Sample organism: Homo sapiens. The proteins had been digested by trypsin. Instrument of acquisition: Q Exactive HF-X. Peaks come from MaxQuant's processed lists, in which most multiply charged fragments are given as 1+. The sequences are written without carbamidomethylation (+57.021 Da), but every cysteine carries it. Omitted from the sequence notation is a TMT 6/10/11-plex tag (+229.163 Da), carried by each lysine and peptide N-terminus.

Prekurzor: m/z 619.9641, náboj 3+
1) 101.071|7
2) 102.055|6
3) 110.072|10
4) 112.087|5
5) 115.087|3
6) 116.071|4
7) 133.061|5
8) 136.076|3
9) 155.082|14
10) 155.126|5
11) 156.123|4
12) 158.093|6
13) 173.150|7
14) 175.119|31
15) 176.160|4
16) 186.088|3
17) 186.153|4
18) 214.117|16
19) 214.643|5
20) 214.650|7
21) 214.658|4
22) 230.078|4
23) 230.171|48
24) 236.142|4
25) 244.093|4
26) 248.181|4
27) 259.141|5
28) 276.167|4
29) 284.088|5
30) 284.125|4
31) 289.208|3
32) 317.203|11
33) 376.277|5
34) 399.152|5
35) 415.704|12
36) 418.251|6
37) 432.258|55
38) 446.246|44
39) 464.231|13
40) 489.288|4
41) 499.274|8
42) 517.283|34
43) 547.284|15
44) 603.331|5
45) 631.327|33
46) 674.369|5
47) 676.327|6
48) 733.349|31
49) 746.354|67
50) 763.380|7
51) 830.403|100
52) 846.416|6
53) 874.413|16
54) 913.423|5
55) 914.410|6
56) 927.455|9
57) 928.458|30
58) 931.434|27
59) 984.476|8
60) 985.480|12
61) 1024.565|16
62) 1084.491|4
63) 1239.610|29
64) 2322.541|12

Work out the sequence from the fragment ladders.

The 3+ precursor at m/z 619.9641 corresponds to a neutral mass of 1856.870 Da.

y-ion ladder, read starting at the C-terminus, from H2O plus a proton (19.018):
y1 175.119: +156.101 = R
y2 276.167: +101.048 = T
y? 432.258: +156.091 = a gap (could be R, or G + V, in either order)
y? 547.284: +115.026 = D
y? 676.327: +129.043 = E
y? 733.349: +57.022 = G
y? 830.403: +97.054 = P
y? 927.455: +97.052 = P
y? 984.476: +57.021 = G
From the final y ion to the full peptide (MH+): 873.40 = an unread stretch

The b series is read from the N-terminus and starts from a proton (1.007):
b1 317.203: +316.196 = S with the terminal +229.16
b2 446.246: +129.043 = E
b3 517.283: +71.037 = A
b4 631.327: +114.044 = N
b5 746.354: +115.027 = D
b6 874.413: +128.059 = Q
b7 931.434: +57.021 = G

Result: SEANDQGPPGED{156.091}TR, incomplete where a mass is shown.

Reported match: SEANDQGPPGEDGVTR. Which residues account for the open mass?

Gap 156.091 -> GV (156.090)
The peptide's calculated mass is 1856.870 Da.

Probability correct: 99%
Ions assigned: 175.119 -> y1 | 276.167 -> y2 | 432.258 -> y4 | 547.284 -> y5 | 676.327 -> y6 | 733.349 -> y7 | 830.403 -> y8 | 415.704 -> y8^2+ | 927.455 -> y9 | 464.231 -> y9^2+ | 984.476 -> y10 | 317.203 -> b1 | 446.246 -> b2 | 517.283 -> b3 | 631.327 -> b4 | 746.354 -> b5 | 874.413 -> b6 | 931.434 -> b7 | 158.093 -> y1-NH3 | 259.141 -> y2-NH3 | 499.274 -> b3-H2O | 913.423 -> b7-H2O | 914.410 -> b7-NH3 | 289.208 -> a1 | 418.251 -> a2 | 489.288 -> a3 | 603.331 -> a4 | 846.416 -> a6 | 155.082 -> int(GP) | 186.088 -> int(AN) | 230.078 -> int(ND) | 244.093 -> int(DQ) | 284.125 -> int(PGE) | 399.152 -> int(PGED) | 101.071 -> imm Q | 102.055 -> imm E | 112.087 -> imm R-NH3 | 230.171 -> tag ion